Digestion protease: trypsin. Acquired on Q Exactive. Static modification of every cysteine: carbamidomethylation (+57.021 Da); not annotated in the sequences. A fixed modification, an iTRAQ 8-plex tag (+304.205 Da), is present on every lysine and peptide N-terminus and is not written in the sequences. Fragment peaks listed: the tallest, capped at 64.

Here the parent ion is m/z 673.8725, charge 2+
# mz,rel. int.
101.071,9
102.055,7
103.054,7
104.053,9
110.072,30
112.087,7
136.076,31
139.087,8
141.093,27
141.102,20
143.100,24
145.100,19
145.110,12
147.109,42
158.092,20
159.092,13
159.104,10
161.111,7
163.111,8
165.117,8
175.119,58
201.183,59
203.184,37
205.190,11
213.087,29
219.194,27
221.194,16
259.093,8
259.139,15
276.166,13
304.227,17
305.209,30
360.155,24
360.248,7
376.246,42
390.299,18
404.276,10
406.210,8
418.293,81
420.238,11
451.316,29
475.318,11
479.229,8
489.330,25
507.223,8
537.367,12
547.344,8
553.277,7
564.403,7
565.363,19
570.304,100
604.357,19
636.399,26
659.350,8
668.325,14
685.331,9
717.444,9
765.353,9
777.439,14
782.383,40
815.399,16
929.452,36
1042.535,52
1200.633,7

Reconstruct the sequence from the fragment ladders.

Charge 2+ and m/z 673.8725 put the neutral mass of the precursor at 1345.730 Da.

y-ion series, C-terminus onward, starting at 19.018 (water plus a proton):
y1 175.119: +156.101 = R
y2 276.166: +101.047 = T
y4 570.304: +294.138 = maybe F + F
y5 685.331: +115.027 = D
y6 782.383: +97.052 = P
y7 929.452: +147.069 = F
From the last y ion to the whole peptide (MH+): 417.29 = L/I with the terminal +304.21

b fragments, read from the N-terminus, starting with one proton (1.007):
b1 418.293: +417.286 = L/I with the terminal +304.21
b2 565.363: +147.070 = F
b4 777.439: +212.076 = a gap that fits D + P (order open)

Sequence with mass gaps: LFPD(294.138 Da)TR. L = Leu or Ile.

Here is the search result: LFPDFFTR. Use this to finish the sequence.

- FF: calculated 294.137, observed 294.138
Total: 1345.734 Da calculated, 1345.730 Da from the precursor.

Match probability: 99%
Interpreted peaks:
m/z 112.087: imm R-NH3
m/z 158.092: y1-NH3
m/z 175.119: y1
m/z 259.139: y2-NH3
m/z 276.166: y2
m/z 360.155: internal FPD
m/z 390.299: a1
m/z 406.210: y3-NH3
m/z 418.293: b1
m/z 507.223: internal FPDF
m/z 537.367: a2
m/z 553.277: y4-NH3
m/z 565.363: b2
m/z 570.304: y4
m/z 685.331: y5
m/z 765.353: y6-NH3
m/z 777.439: b4
m/z 782.383: y6
m/z 929.452: y7